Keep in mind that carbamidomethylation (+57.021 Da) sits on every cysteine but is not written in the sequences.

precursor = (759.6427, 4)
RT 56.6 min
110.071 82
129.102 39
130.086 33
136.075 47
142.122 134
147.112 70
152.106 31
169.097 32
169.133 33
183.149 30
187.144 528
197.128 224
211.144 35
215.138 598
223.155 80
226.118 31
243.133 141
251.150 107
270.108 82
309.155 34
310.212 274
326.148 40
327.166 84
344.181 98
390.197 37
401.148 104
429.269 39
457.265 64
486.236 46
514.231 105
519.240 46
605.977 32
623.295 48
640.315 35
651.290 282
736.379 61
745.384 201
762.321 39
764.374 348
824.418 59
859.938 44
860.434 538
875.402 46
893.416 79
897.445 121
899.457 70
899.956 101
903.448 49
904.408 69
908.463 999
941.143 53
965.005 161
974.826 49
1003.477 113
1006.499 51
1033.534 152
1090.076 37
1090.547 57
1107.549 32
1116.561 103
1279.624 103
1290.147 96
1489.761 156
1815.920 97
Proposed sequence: ITLEPGDMIHIPAGTPLYIVNRDENEK
Confidence: 0.99
PTMs: none; Molecular formula: C134H215N35O43S; Calculated mass: 3034.5434 Da; Explained intensity: 86%; Bonds covered: 18 of 26; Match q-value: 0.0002; Residues whose order the peaks leave open: P5-M8, G14-T15, P16-L17, N21-D23, N25-E26
Peak assignments:
908.463 → y16^2+
215.138 → b2
860.434 → y23^3+
187.144 → a2
651.290 → internal PGDMIH
310.212 → b3-H2O
197.128 → b2-H2O
745.384 → y12^2+
965.005 → y17^2+
1489.761 → y12
1033.534 → y18^2+
243.133 → internal LE
1003.477 → y8
251.150 → internal IH
514.231 → internal PGDMI
401.148 → internal PGDM
1279.624 → y10
1116.561 → y9
899.956 → y16-NH3^2+
344.181 → internal TLE
1815.920 → y16
1290.147 → y23^2+
327.166 → internal PAGT
270.108 → internal PGD
110.071 → immonium H
223.155 → internal IH-CO
899.457 → y16-H2O^2+
147.112 → y1
904.408 → y7
457.265 → b4
736.379 → y12-H2O^2+
824.418 → y14^2+
941.143 → y25^3+
974.826 → y26^3+
903.448 → y24^3+
136.075 → immonium Y
519.240 → y4
859.938 → y15^2+
429.269 → a4
129.102 → y1-H2O
1090.076 → y19^2+
390.197 → y3
640.315 → y10^2+
211.144 → internal IP
130.086 → y1-NH3
1107.549 → b10
605.977 → y16^3+
169.097 → internal PA
226.118 → internal PAG
183.149 → internal IP-CO

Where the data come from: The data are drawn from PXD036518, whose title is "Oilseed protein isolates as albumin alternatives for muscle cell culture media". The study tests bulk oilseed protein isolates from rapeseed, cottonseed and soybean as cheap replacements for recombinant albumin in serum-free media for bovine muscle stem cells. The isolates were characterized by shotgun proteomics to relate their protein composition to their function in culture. Experimental condition: organism: Glycine max; material: soybean protein isolate; extract: alkaline extraction, acid precipitation, soluble at pH 7.2, ultrafiltration 3 kDa. Digestion: trypsin. The peptide ions were fragmented by HCD; the mass spectrometer was Orbitrap Exploris 480.